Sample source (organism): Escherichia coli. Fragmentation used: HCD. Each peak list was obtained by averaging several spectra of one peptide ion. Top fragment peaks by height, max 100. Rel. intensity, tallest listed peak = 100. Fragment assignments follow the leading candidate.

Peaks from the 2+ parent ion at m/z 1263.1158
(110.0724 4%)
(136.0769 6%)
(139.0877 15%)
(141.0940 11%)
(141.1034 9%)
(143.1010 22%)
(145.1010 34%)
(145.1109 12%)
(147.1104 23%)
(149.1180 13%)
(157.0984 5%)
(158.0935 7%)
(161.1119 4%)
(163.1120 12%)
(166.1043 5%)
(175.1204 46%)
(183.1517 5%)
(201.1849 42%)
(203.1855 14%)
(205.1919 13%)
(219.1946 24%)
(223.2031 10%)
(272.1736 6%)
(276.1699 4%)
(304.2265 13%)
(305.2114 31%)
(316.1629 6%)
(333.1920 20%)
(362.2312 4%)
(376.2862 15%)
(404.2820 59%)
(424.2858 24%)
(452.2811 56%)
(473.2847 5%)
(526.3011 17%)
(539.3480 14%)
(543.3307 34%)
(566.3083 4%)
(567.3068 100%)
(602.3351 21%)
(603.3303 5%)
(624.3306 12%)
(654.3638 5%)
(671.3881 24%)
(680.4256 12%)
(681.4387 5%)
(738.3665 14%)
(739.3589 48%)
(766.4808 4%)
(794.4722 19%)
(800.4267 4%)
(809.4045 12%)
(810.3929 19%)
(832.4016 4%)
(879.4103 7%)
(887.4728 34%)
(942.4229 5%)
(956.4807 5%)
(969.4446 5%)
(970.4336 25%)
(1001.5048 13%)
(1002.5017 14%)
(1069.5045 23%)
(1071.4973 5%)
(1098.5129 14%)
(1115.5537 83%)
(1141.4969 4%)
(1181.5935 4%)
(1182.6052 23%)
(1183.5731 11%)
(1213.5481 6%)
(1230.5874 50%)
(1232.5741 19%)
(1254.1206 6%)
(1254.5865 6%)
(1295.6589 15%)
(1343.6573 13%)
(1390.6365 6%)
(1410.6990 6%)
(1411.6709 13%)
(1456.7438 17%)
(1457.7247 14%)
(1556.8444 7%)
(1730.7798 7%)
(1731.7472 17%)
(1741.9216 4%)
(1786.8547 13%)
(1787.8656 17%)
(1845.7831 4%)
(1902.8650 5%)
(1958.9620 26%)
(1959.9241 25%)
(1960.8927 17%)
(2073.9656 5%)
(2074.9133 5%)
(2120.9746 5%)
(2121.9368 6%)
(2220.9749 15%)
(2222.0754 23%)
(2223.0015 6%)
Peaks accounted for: y1-NH3 158.0935 | y1 175.1204 | y2 276.1699 | intact tag 305.2114 | y3-NH3 316.1629 | y3 333.1920 | a1 424.2858 | b1 452.2811 | y5-NH3 526.3011 | y5 543.3307 | b2 567.3068 | b3 624.3306 | y6-NH3 654.3638 | y6 671.3881 | b4 739.3589 | y7 800.4267 | b5 810.3929 | y8 887.4728 | a6 942.4229 | b6 970.4336 | y9 1001.5048 | y9 13C 1002.5017 | b7 1069.5045 | y10-NH3 1098.5129 | y10 1115.5537 | b8 1182.6052 | y11-NH3 1213.5481 | y11 1230.5874 | precursor-H2O++ 1254.1206 | precursor-NH3++ 1254.5865 | b9 1295.6589 | y12 1343.6573 | b10 1410.6990 | y13 1456.7438 | y13 13C 1457.7247 | y16 1786.8547 | y16 13C 1787.8656 | y18 1958.9620 | y19 2073.9656
ID: (itraq8)-FDGN(deam)AC(cam)VLLN(deam)NNSEQPIGTR
Conf.: 98%
PTMs: an iTRAQ 8-plex tag on the N-terminus, deamidation on N4, carbamidomethylation on C6 and deamidation on N10; Calculated monoisotopic mass: 2524.2171 Da; Share of listed intensity explained: 55%; Order not fixed by the main ion series: P16-I17